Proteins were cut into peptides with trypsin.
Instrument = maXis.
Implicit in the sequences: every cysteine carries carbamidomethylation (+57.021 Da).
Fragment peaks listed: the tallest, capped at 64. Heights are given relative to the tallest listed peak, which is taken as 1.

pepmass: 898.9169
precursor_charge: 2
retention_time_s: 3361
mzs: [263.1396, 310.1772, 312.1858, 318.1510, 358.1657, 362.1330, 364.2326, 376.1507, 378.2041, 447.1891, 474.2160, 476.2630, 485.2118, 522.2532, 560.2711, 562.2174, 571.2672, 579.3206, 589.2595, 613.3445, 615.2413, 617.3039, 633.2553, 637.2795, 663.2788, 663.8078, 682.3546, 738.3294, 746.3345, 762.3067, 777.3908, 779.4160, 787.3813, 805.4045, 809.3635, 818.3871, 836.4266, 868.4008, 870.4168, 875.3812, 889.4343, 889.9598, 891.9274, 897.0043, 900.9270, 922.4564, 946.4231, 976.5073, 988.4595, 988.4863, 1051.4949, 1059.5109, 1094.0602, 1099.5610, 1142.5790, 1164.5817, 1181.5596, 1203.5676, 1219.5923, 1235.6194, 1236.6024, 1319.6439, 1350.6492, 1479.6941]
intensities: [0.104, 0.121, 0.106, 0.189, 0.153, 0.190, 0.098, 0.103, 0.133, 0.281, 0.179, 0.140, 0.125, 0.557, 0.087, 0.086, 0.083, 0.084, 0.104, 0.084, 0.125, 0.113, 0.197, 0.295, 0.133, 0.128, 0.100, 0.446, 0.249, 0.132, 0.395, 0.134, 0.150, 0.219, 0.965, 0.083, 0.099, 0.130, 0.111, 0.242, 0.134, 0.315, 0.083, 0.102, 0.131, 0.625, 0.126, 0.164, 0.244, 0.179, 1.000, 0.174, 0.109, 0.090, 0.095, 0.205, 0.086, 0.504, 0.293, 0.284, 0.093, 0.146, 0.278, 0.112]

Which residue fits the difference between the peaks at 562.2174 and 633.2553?
Here the gap is 71.0379, a match for alanine (A) with its residue mass of 71.0371.

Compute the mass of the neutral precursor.
Take the m/z, subtract 1.00728, multiply what remains by 2, and you get 1795.819 Da.

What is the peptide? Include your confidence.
{"GM[Oxidation]IEDALEIATDPDYK": "99%"}

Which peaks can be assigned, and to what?
* 310.1772 = y2
* 318.1510 = b3
* 376.1507 = int PDY
* 447.1891 = b4
* 522.2532 = y4
* 562.2174 = b5
* 615.2413 = b6-18
* 633.2553 = b6
* 637.2795 = y5
* 738.3294 = y6
* 746.3345 = b7
* 809.3635 = y7
* 870.4168 = y15(2+)
* 875.3812 = b8
* 922.4564 = y8
* 988.4595 = b9
* 1051.4949 = y9
* 1059.5109 = b10
* 1164.5817 = y10
* 1235.6194 = y11
* 1350.6492 = y12
* 1479.6941 = y13